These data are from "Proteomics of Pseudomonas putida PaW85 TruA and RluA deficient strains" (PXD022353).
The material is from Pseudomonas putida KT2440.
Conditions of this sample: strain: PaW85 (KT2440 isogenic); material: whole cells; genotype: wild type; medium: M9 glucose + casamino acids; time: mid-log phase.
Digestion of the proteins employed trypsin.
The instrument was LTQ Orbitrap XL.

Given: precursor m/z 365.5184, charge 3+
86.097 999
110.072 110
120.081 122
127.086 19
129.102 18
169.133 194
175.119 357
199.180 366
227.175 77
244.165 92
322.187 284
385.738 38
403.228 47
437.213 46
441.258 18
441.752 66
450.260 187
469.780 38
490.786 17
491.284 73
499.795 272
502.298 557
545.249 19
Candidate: AMRGELDFR
Assignment confidence: 98%
Mods: none | Elemental formula: C46H75N15O14S | Precursor error: -0.4 ppm | Intensity explained: 45% | Bonds covered: 4 of 8 | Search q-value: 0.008 | Protein match: Phosphoserine phosphatase (serB, Q88DB8) | Order not shown by the fragments: A1-E5
Matched peaks:
- immonium L/I, 86.097
- immonium F, 120.081
- y1, 175.119
- y2, 322.187
- y3, 437.213
- b5, 545.249